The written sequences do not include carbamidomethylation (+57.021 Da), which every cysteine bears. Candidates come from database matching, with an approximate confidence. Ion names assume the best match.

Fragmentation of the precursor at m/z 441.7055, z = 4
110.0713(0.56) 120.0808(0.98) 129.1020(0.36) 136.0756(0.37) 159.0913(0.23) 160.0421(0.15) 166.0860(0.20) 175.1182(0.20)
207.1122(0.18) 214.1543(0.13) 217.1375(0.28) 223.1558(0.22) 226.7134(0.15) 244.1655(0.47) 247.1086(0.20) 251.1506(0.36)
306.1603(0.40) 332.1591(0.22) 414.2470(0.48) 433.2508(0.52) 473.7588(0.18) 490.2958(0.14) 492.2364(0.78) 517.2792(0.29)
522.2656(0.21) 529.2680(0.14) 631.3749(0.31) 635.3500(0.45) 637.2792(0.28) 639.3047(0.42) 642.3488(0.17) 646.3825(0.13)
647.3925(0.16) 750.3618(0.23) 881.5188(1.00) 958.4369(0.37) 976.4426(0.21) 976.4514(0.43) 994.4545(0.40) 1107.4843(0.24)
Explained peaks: y1 at 175.1182 | y2 at 306.1603 | y3 at 492.2364 | y4 at 639.3047 | b2 at 251.1506 | b9 at 994.4545 | b9+++ at 332.1591 | b9-H2O at 976.4514 | b10-H2O at 1107.4843 | a2 at 223.1558 | immonium H at 110.0713 | immonium F at 120.0808 | immonium W at 159.0913
Best candidate: HIHTGHHSSMFWMR
Chance of being right: 0.90
Competing matches: none
Modified residues: none
Precursor error: -0.2 ppm
Intensity explained: 41%
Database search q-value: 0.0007
Protein: Protein arginine N-methyltransferase 5 (PRMT5, O14744)
Residues: 141-154
Organism: Homo sapiens
Neutral mass: 1762.793 Da
Cleavage: one end was not made by the enzyme

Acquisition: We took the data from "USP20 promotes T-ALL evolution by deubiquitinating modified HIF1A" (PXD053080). The analysed material came from Homo sapiens. Sample conditions: material: cell lysate immunoprecipitate; genotype: USP20-Flag overexpression; treatment: control IgG pull-down. The sample was digested using trypsin. Note that the instrument was Orbitrap Exploris 480. Multiply charged fragments may be listed at their singly charged m/z, since the data were charge-deconvoluted.